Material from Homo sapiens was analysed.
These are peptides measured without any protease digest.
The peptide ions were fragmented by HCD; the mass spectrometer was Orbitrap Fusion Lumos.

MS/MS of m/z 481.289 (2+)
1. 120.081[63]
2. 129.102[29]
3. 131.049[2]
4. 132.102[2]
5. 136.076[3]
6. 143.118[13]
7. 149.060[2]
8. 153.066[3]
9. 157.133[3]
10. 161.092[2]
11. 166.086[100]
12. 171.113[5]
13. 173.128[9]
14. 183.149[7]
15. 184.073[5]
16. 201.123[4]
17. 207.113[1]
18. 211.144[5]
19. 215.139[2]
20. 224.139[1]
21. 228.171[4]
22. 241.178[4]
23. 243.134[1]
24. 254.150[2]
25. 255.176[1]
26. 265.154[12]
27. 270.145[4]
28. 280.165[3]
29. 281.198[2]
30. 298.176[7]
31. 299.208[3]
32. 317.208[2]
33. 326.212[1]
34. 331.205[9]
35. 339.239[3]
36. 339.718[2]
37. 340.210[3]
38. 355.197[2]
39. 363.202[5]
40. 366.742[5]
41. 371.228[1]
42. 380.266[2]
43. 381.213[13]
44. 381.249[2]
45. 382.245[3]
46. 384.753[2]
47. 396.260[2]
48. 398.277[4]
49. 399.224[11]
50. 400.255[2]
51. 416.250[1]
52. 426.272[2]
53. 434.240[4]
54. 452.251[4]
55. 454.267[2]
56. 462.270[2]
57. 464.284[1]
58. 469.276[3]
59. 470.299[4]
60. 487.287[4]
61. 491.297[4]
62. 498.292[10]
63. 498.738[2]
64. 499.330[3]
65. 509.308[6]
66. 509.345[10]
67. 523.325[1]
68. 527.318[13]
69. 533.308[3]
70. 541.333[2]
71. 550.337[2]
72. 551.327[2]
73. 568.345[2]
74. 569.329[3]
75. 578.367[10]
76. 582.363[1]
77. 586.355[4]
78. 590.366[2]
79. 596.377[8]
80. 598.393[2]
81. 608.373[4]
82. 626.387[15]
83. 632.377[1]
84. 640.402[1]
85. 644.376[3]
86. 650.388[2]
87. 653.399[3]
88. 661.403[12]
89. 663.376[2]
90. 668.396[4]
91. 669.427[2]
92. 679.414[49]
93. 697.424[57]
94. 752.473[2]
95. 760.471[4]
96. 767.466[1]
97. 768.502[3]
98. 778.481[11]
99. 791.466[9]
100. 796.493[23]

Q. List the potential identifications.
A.
  GLKPLSTVF (prob. 0.99)

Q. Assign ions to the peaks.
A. y(1) at 166.086 | imm(F) at 120.081 | b(7) at 697.424 | b(7)-H2O at 679.414 | b(8) at 796.493 | a(2) at 143.118 | y(2) at 265.154 | PLST internal at 399.224 | b(8)-H2O at 778.481 | PLSTV internal at 498.292 | b(6)-H2O at 578.367 | b(5) at 509.345 | y(7) at 791.466 | LS-CO internal at 173.128 | b(6) at 596.377 | PLS internal at 298.176 | PL-CO internal at 183.149 | PL internal at 211.144 | b(2) at 171.113 | LS internal at 201.123 | b(3) at 299.208 | PLS-H2O internal at 280.165 | a(8) at 768.502 | LKP internal at 339.239 | b(7)-H2O 2+ at 340.210 | KPLS internal at 426.272 | y(6) at 663.376 | b(3)-H2O at 281.198 | a(7) at 669.427 | b(4) at 396.260 | b(5) 2+ at 255.176

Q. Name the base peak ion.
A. The ion y(1) accounts for m/z 166.086: the last residue (F), charge 1+.

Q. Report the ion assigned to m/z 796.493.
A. m/z 796.493: b(8), the first 8 residues (GLKPLSTV), charge 1+.

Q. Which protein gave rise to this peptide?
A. Ubiquitin-like protein ISG15 (ISG15, P05161), residues 141 to 149.

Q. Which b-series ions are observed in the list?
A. b2, b3, b4, b5, b6, b7 and b8.